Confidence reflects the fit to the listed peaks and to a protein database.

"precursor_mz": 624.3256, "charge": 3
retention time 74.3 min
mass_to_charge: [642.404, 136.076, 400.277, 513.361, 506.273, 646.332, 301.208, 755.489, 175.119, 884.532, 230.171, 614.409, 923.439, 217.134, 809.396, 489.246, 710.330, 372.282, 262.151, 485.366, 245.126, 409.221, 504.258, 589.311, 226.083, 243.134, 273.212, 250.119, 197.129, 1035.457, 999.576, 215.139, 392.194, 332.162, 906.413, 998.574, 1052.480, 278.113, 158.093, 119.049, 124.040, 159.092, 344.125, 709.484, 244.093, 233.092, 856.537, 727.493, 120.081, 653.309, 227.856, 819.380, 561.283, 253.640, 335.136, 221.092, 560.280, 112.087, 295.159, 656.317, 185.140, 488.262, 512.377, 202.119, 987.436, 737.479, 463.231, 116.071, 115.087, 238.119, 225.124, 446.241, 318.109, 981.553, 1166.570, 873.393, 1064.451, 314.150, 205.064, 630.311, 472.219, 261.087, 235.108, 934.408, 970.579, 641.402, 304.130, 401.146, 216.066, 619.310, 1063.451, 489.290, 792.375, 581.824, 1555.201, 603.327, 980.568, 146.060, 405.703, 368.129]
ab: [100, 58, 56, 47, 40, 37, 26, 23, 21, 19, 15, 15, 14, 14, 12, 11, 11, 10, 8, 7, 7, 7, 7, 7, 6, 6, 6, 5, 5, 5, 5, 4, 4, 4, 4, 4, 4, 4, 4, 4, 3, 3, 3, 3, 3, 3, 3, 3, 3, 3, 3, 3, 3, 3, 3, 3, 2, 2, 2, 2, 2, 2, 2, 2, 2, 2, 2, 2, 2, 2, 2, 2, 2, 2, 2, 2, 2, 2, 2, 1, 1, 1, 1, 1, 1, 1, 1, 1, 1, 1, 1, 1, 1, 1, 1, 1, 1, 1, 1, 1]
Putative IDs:
* (tmt)-AVIELENYGM(ox)PFSR: firm, 99%
Modifications: a TMT 6/10/11-plex tag on the N-terminus and oxidation on M10 | Chemical formula: C81[13C]4H132N19[15N]O25S | Theoretical neutral mass: 1869.9498 Da | Precursor error: +2.8 ppm | Backbone bonds with an ion: 13 of 13 | Source protein: Succinate dehydrogenase [ubiquinone] flavoprotein subunit, mitochondrial (SdhA, Q94523) | Protein's organism: Drosophila melanogaster | Order not fixed by the main ion series: none
Fragment matches: 175.12: y1 | 262.15: y2 | 409.22: y3 | 506.27: y4 | 253.64: y4^2+ | 653.31: y5 | 710.33: y6 | 873.39: y7 | 987.44: y8 | 301.21: b1 | 400.28: b2 | 513.36: b3 | 642.40: b4 | 755.49: b5 | 884.53: b6 | 998.57: b7 | 158.09: y1-NH3 | 245.13: y2-NH3 | 392.19: y3-NH3 | 488.26: y4-H2O | 489.25: y4-NH3 | 589.31: y5-CH4SO | 646.33: y6-CH4SO | 809.40: y7-CH4SO | 923.44: y8-CH4SO | 1052.48: y9-CH4SO | 737.48: b5-H2O | 980.57: b7-H2O | 981.55: b7-NH3 | 273.21: a1 | 372.28: a2 | 485.37: a3 | 614.41: a4 | 727.49: a5 | 856.54: a6 | 970.58: a7 | 205.06: int GM(ox) | 215.14: int IE-CO | 221.09: int YG | 225.12: int IE-H2O | 226.08: int EN-H2O | 235.11: int FS | 243.13: int IE | 244.09: int EN | 250.12: int NY-CO | 278.11: int NY | 314.15: int PFS-H2O | 332.16: int PFS | 335.14: int NYG | 368.13: int YGM(ox) | 112.09: immonium R-NH3 | 120.08: immonium F | 136.08: immonium Y | 230.17: cleaved tag | 999.58: b7 iso1

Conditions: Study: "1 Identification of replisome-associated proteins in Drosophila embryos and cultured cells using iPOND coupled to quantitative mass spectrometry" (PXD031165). Species of origin: Drosophila melanogaster. Enzyme: trypsin. The experiment used HCD for fragmentation.